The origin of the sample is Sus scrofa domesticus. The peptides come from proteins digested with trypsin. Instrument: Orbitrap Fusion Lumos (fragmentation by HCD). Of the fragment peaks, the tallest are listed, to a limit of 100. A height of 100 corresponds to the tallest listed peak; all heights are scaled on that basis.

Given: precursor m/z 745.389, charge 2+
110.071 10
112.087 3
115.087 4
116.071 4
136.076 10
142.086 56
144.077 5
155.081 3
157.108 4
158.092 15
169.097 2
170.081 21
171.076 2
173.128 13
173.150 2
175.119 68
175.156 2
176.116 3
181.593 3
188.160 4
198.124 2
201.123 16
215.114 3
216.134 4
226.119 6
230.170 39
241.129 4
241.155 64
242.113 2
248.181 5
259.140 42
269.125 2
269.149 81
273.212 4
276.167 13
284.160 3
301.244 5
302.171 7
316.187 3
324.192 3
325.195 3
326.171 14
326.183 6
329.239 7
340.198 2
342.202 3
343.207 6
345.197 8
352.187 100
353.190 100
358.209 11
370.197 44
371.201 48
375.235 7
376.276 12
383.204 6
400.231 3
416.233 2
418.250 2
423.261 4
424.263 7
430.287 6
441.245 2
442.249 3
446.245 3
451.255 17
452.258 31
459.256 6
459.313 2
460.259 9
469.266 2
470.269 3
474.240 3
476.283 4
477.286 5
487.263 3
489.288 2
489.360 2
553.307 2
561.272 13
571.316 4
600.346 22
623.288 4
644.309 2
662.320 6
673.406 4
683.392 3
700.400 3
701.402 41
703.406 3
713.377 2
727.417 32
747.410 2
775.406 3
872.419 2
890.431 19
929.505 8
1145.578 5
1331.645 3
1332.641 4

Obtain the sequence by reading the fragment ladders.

Charge 2+ and m/z 745.389 put the neutral mass of the precursor at 1488.763 Da.

Beginning at water plus a proton (19.018), read the y ions from the C-terminus:
y1 175.119: +156.101 = R
y3 343.207: +168.088 = a gap that could be A + P
y4 400.231: +57.024 = G
y5 487.263: +87.032 = S
y6 600.346: +113.083 = L/I
y ion 929.505: +329.159 = a gap that this step does not resolve
y ion 1145.578: +216.073 = a gap that could be D + T, or E + S
Last y ion to MH+: 344.19 = D with the terminal +229.16

b ladder, read from the N-terminal end, beginning with a proton (1.007):
b1 345.197: +344.190 = D with the terminal +229.16
b2 446.245: +101.048 = T
b3 561.272: +115.027 = D
b4 662.320: +101.048 = T
b5 775.406: +113.086 = L/I
b6 890.431: +115.025 = D

Partial sequence: [+229.1629]-DTDTLDLSG(168.088 Da)R. Read L as L or I.

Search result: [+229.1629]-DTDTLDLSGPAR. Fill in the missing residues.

- PA: calculated 168.090, observed 168.088
The whole peptide comes to 1488.762 Da, against 1488.763 measured.

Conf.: 0.99
Ion assignments:
112.087 immonium R-NH3
157.108 y1-H2O
158.092 y1-NH3
175.119 y1
230.170 cleaved tag
326.183 y3-NH3
343.207 y3
345.197 b1
383.204 y4-NH3
400.231 y4
418.250 a2
446.245 b2
487.263 y5
561.272 b3
600.346 y6
644.309 b4-H2O
662.320 b4
747.410 a5
775.406 b5
872.419 b6-H2O
890.431 b6
929.505 y9
1145.578 y11